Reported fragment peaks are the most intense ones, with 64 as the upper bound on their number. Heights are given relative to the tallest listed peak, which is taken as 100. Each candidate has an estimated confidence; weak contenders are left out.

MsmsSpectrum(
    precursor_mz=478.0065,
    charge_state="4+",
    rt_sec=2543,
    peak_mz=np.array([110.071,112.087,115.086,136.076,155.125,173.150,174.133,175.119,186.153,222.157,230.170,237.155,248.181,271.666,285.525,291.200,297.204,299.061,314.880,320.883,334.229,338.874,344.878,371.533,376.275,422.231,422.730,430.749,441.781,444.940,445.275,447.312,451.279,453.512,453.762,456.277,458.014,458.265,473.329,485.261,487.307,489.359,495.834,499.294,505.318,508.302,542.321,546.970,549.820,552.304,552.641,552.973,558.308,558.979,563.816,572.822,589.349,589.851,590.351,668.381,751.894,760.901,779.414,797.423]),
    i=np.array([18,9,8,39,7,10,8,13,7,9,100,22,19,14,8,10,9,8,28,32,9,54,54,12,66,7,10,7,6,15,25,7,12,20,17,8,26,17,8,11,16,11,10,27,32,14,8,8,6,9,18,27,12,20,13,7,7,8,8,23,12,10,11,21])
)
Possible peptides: {"[TMT6plex]-SRS[Phospho]K[TMT6plex]DEYEK[TMT6plex]": "95%", "[TMT6plex]-S[Phospho]RSK[TMT6plex]DEYEK[TMT6plex]": "5%"}
Too few site-determining ions to place the modification firmly.
PTMs: a TMT 6/10/11-plex tag on the N-terminus, phosphorylation on S3, a TMT 6/10/11-plex tag on K4 and a TMT 6/10/11-plex tag on K9
Precursor error: +0.3 ppm
Explained intensity: 38%
Cleavages seen: 5 of 8
Protein match: Serine/arginine-rich splicing factor 6 (SRSF6, Q13247)
Location: 263-271
Explained peaks, assuming the first: 376.275: y1, 505.318: y2, 668.381: y3, 797.423: y4, 237.155: b2²⁺, 371.533: b5³⁺, 487.307: y2-H2O, 779.414: y4-H2O, 456.277: b2-NH3, 542.321: b3-H3PO4, 271.666: b3-H3PO4²⁺, 453.512: prec-H3PO4⁴⁺, 112.087: R-NH3 immonium, 136.076: Y immonium, 230.170: cleaved tag, 453.762: prec-H3PO4⁴⁺ 13C

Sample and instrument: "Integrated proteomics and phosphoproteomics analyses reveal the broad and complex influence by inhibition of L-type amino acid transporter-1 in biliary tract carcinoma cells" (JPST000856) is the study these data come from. The sample is from Homo sapiens. Sample details: strain: HuCCT1; material: biliary tract cancer cells; extract: IMAC phosphopeptide enrichment. For digestion, trypsin was used. Data acquired on Q Exactive.